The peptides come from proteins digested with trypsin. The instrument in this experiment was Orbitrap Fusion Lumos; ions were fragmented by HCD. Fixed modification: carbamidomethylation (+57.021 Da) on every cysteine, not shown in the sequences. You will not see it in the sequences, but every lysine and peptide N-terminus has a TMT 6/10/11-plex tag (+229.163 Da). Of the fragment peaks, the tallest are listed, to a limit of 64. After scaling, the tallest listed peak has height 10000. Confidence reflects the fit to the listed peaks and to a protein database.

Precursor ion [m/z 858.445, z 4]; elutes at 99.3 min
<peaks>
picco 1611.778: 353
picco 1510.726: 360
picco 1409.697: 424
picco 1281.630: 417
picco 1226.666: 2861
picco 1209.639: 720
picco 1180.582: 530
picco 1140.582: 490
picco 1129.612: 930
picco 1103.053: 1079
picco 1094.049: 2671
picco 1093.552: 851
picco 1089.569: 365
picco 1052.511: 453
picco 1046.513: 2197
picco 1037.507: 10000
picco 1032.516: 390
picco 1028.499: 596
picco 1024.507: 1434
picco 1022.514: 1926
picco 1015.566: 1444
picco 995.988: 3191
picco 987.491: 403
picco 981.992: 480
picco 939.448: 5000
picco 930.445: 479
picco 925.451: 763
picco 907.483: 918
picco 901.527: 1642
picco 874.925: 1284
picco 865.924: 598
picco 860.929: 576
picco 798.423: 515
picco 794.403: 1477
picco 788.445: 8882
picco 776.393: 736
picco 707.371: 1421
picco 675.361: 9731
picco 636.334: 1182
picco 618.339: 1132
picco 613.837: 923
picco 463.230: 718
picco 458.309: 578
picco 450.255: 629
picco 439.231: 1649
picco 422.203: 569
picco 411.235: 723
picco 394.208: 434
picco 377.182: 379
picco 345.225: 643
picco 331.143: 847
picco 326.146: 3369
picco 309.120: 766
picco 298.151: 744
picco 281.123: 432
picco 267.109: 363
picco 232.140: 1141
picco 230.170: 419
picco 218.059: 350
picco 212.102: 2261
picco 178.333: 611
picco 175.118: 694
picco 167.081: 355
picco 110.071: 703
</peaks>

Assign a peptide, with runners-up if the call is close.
{"GYWASLDASTQTTHELTIPNNLIGCIIGR": 0.99}

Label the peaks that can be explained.
110.071 = immonium H | 175.118 = y1 | 212.102 = PN internal | 218.059 = GC internal | 230.170 = tag ion | 232.140 = y2 | 267.109 = HE internal | 326.146 = PNN internal | 331.143 = IGC internal | 345.225 = y3 | 439.231 = IPNN internal | 450.255 = b2 | 458.309 = y4 | 613.837 = y11 2+ | 618.339 = y5 | 636.334 = b3 | 675.361 = y6 | 707.371 = b4 | 776.393 = b5-H2O | 788.445 = y7 | 794.403 = b5 | 865.924 = b14-H2O 2+ | 874.925 = b14 2+ | 901.527 = y8 | 907.483 = b6 | 930.445 = b15-H2O 2+ | 939.448 = b15 2+ | 995.988 = b16 2+ | 1015.566 = y9 | 1022.514 = b7 | 1037.507 = b17-H2O 2+ | 1046.513 = b17 2+ | 1093.552 = b8 | 1094.049 = b18-H2O 2+ | 1103.053 = b18 2+ | 1129.612 = y10 | 1180.582 = b9 | 1209.639 = y11-NH3 | 1226.666 = y11 | 1281.630 = b10 | 1409.697 = b11 | 1510.726 = b12 | 1611.778 = b13

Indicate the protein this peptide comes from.
Poly(rC)-binding protein 1 (PCBP1, Q15365), residues 269 to 297.

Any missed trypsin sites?
None were missed.